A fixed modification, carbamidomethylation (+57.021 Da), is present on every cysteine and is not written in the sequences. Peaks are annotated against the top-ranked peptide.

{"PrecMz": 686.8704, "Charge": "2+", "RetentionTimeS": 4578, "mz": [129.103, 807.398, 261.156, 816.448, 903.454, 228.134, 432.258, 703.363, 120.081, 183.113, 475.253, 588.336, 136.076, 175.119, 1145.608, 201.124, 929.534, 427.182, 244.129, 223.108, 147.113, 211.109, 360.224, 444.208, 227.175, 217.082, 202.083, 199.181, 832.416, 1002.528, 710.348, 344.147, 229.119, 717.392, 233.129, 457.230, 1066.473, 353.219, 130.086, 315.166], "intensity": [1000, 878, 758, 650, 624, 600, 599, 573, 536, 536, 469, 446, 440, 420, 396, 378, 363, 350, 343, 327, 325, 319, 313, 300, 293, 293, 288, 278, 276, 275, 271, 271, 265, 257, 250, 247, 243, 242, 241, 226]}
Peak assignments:
  147.113 y1
  261.156 y2
  360.224 y3
  475.253 y4
  588.336 y5
  703.363 y6
  816.448 y7
  929.534 y8
  1145.608 y10
  228.134 b2
  315.166 b3
  444.208 b4
  129.103 y1-H2O
  130.086 y1-NH3
  244.129 y2-NH3
  211.109 b2-NH3
  427.182 b4-NH3
  199.181 int(II-CO)
  201.124 int(ID-CO)
  202.083 int(NS)
  217.082 int(SE)
  227.175 int(II)
  229.119 int(ID)
  344.147 int(DID)
  457.230 int(IDID)
Possible peptides:
* INSEIIDIDVNK, probability 0.99
Modified residues: none
Chemical formula: C59H101N15O22
Precursor error: +1.2 ppm
Bonds covered: 10 of 11
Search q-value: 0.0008
Measured neutral mass: 1371.726 Da
Residues whose order the peaks leave open: I1-N2

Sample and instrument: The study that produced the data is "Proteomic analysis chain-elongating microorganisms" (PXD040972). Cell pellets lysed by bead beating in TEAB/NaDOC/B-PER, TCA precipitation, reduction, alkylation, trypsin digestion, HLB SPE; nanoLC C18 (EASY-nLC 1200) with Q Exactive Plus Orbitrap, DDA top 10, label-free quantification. The protease here was trypsin. These are HCD spectra.